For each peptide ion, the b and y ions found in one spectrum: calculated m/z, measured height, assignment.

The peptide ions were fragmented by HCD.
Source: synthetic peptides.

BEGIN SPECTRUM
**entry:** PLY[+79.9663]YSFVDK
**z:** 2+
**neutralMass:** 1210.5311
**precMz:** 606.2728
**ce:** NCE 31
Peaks
147.113; I=52 = y1 / 211.144; I=38 = b2 /
262.140; I=100 = y2 / 361.208; I=27 = y3 /
454.174; I=79 = b3 / 508.277; I=16 = y4 /
557.746; I=19 = y8++ / 595.309; I=23 = y5 /
617.237; I=34 = b4 / 704.269; I=30 = b5 /
758.372; I=33 = y6 / 851.338; I=30 = b6 /
950.406; I=12 = b7 / 1001.402; I=89 = y7 /
1065.433; I=15 = b8 / 1114.486; I=60 = y8
END SPECTRUM

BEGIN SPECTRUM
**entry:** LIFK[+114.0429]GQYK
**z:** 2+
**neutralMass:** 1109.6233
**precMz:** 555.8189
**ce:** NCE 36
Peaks
147.113; I=11 = y1 / 227.175; I=23 = b2 /
310.176; I=21 = y2 / 374.244; I=1 = b3 /
438.235; I=5 = y3 / 442.735; I=9 = y6++ /
495.256; I=65 = y4 / 499.277; I=2 = y7++ /
737.394; I=38 = y5 / 884.462; I=100 = y6 /
997.547; I=14 = y7
END SPECTRUM

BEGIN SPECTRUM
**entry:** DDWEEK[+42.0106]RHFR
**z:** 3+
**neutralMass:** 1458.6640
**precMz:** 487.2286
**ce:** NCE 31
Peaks
175.119; I=9 = y1 / 231.061; I=8 = b2 /
308.177; I=3 = y4++ / 322.187; I=4 = y2 /
393.230; I=19 = y5++ / 457.751; I=34 = y6++ /
459.246; I=7 = y3 / 522.273; I=97 = y7++ /
615.312; I=100 = y8++ / 672.826; I=14 = y9++
END SPECTRUM

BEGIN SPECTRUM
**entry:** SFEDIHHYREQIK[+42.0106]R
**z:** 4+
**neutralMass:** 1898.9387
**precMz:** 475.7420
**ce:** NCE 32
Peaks
175.119; I=6 = y1 / 235.108; I=10 = b2 /
345.224; I=2 = y2 / 391.216; I=8 = y8+++ /
436.259; I=7 = y6++ / 436.902; I=33 = y9+++ /
458.309; I=3 = y3 / 474.597; I=30 = y10+++ /
479.177; I=1 = b4 / 512.939; I=27 = y11+++ /
517.791; I=35 = y7++ / 555.953; I=100 = y12+++ /
586.320; I=90 = y8++ / 604.976; I=28 = y13+++ /
654.850; I=35 = y9++ / 711.392; I=9 = y10++ /
715.410; I=3 = y5 / 768.905; I=11 = y11++ /
833.426; I=4 = y12++
END SPECTRUM

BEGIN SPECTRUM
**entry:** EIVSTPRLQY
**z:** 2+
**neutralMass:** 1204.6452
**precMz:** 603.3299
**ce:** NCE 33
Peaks
182.081; I=6 = y1 / 243.134; I=39 = b2 /
338.692; I=3 = y5++ / 342.202; I=4 = b3 /
579.325; I=3 = y4 / 676.378; I=71 = y5 /
777.425; I=24 = y6 / 783.436; I=2 = b7 /
864.457; I=100 = y7 / 963.526; I=74 = y8
END SPECTRUM

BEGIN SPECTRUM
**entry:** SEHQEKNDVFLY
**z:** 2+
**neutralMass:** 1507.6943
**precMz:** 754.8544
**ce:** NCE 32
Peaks
182.081; I=38 = y1 / 217.082; I=10 = b2 /
295.165; I=97 = y2 / 354.141; I=48 = b3 /
427.194; I=9 = b7++ / 482.199; I=53 = b4 /
484.707; I=100 = b8++ / 534.241; I=60 = b9++ /
607.775; I=60 = b10++ / 611.242; I=67 = b5 /
646.817; I=19 = y10++ / 664.318; I=25 = b11++ /
739.337; I=27 = b6 / 853.380; I=11 = b7 /
968.407; I=77 = b8 / 1067.475; I=69 = b9 /
1214.544; I=48 = b10
END SPECTRUM

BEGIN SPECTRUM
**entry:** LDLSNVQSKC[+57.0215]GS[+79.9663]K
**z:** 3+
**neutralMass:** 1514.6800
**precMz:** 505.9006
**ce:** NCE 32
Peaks
147.113; I=13 = y1 / 229.118; I=100 = b2 /
342.202; I=7 = b3 / 531.163; I=6 = y4 /
543.277; I=4 = b5 / 544.234; I=9 = y9++ /
587.750; I=7 = y10++ / 746.290; I=11 = y6 /
973.417; I=6 = y8
END SPECTRUM

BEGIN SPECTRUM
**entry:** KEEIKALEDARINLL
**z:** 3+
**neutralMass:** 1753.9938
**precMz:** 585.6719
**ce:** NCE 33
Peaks
132.102; I=68 = y1 / 245.186; I=23 = y2 /
258.145; I=13 = b2 / 314.687; I=2 = b5++ /
350.205; I=13 = b6++ / 387.187; I=15 = b3 /
406.747; I=9 = b7++ / 471.269; I=4 = b8++ /
500.271; I=30 = b4 / 528.782; I=9 = b9++ /
628.366; I=42 = b5 / 642.351; I=13 = b11++ /
684.914; I=11 = y12++ / 698.893; I=6 = b12++ /
699.451; I=53 = y6 / 749.435; I=11 = y13++ /
755.915; I=100 = b13++ / 812.457; I=38 = b14++ /
813.957; I=30 = y14++ / 814.478; I=77 = y7 /
943.521; I=55 = y8 / 1056.605; I=26 = y9 /
1127.642; I=26 = y10 / 1255.737; I=4 = y11
END SPECTRUM

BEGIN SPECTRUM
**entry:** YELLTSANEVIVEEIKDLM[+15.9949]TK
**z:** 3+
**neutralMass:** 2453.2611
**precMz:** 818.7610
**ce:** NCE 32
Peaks
147.113; I=2 = y1 / 248.160; I=5 = y2 /
293.113; I=100 = b2 / 395.196; I=5 = y3 /
406.197; I=38 = b3 / 508.280; I=9 = y4 /
519.281; I=3 = b4 / 611.323; I=2 = y10++ /
620.329; I=1 = b5 / 623.307; I=9 = y5 /
667.865; I=3 = y11++ / 717.400; I=4 = y12++ /
751.402; I=8 = y6 / 781.921; I=2 = y13++ /
838.942; I=6 = y14++ / 864.486; I=7 = y7 /
874.461; I=7 = y15++ / 917.977; I=15 = y16++ /
968.501; I=26 = y17++ / 993.529; I=10 = y8 /
1025.043; I=9 = y18++ / 1081.585; I=8 = y19++ /
1122.571; I=14 = y9 / 1221.640; I=18 = y10 /
1334.724; I=17 = y11 / 1433.792; I=5 = y12 /
1562.835; I=2 = y13 / 1676.878; I=1 = y14
END SPECTRUM

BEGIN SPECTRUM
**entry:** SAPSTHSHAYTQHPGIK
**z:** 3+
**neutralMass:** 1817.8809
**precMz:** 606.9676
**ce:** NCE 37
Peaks
147.113; I=16 = y1 / 159.076; I=26 = b2 /
260.197; I=7 = y2 / 317.218; I=9 = y3 /
414.271; I=100 = y4 / 551.330; I=10 = y5 /
576.301; I=4 = y10++ / 619.817; I=9 = y11++ /
688.347; I=13 = y12++ / 738.871; I=10 = y13++ /
780.436; I=16 = y7 / 782.387; I=21 = y14++ /
805.359; I=2 = b8 / 830.913; I=17 = y15++ /
943.500; I=21 = y8 / 1014.537; I=19 = y9 /
1151.596; I=12 = y10 / 1238.628; I=9 = y11
END SPECTRUM

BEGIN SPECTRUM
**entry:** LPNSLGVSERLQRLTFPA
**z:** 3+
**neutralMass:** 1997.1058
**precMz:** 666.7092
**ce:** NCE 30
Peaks
187.108; I=21 = y2 / 211.144; I=16 = b2 /
325.187; I=5 = b3 / 334.176; I=4 = y3 /
412.219; I=11 = b4 / 525.303; I=4 = b5 /
551.330; I=5 = y9++ / 615.851; I=2 = y10++ /
659.367; I=16 = y11++ / 708.902; I=9 = y12++ /
737.412; I=93 = y13++ / 793.954; I=35 = y14++ /
837.470; I=65 = y15++ / 894.492; I=100 = y16++ /
906.510; I=4 = b16++ / 943.018; I=39 = y17++
END SPECTRUM